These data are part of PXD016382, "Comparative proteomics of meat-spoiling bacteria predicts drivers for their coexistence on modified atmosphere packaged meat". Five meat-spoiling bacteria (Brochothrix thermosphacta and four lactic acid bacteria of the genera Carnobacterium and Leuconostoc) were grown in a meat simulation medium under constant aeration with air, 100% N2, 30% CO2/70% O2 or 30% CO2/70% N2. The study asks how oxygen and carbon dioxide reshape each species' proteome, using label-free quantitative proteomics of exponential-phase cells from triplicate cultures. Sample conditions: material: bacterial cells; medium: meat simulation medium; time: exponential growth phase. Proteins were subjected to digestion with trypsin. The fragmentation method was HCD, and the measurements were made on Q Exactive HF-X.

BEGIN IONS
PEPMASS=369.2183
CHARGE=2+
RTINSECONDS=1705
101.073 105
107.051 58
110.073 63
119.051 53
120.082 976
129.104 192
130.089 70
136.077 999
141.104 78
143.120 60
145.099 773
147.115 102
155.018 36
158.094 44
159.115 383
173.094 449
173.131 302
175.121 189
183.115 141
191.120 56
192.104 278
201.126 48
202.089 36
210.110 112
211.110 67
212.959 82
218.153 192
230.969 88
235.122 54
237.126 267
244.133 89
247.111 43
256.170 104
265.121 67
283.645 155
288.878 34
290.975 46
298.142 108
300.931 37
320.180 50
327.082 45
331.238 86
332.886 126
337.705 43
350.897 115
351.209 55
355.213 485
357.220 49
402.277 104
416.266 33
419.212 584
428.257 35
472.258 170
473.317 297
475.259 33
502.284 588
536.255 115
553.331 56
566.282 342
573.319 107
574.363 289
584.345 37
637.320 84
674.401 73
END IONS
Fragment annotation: 147.115 y1 +K, 218.153 y2 +A, 331.238 y3 +L, 402.277 y4 +A, 473.317 y5 +A, 574.363 y6 +T, 265.121 b2 +YT, 129.104 y1-H2O, 130.089 y1-NH3, 201.126 y2-NH3, 247.111 b2-H2O, 237.126 a2, 244.133 internal TAA, 256.170 internal AAL, 357.220 internal TAAL, 136.077 Imm-Y
Best hit: YTAALAK [99%]
Mods: none
Precursor error: +13.7 ppm
Matched intensity: 27%
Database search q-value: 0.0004
Measured neutral mass: 736.422 Da
Order not fixed by the main ion series: none